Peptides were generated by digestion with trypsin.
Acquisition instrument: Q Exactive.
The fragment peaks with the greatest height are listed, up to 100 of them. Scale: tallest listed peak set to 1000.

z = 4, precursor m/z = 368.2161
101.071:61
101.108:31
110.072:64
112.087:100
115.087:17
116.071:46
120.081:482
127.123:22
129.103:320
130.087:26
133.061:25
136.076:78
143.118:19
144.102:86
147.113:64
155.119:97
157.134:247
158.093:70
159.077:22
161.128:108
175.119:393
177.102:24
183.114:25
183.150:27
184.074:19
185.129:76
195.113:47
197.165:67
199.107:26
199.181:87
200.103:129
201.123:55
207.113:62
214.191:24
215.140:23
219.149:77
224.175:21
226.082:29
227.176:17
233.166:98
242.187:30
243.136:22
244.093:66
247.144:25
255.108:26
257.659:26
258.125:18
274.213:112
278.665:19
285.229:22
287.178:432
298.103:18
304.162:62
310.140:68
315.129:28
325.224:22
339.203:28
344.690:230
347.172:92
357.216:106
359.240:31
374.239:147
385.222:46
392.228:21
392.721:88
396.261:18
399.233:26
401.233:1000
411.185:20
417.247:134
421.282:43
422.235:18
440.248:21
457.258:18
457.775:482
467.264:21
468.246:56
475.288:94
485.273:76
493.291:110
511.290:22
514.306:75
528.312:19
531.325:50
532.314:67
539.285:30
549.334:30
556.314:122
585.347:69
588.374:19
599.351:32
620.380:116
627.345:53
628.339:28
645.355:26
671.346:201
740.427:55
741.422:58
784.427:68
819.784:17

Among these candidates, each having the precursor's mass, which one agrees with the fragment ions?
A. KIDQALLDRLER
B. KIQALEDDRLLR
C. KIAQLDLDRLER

Option A, KIDQALLDRLER.

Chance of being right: 99%
Fragment matches:
101.071,Q immonium
101.108,a1
112.087,R-17 immonium
157.134,int AL-28
158.093,y1-17
175.119,y1
185.129,int AL
199.181,int LL-28
200.103,int QA
214.191,a2
224.175,b2-18
227.176,int LL
242.187,b2
243.136,b4^2
244.093,int DQ
278.665,y4-17^2
287.178,y4^2
304.162,y2
315.129,int DQA
339.203,b3-18
344.690,y5^2
357.216,b3
385.222,int LDR
392.228,y6-18^2
392.721,y6-17^2
399.233,y3-18
401.233,y6^2
417.247,y3
440.248,b8-18^2
457.775,y7^2
467.264,b4-18
468.246,b4-17
485.273,b4
493.291,y8^2
528.312,a5
539.285,b5-17
556.314,b5
671.346,y5-17
784.427,y6-17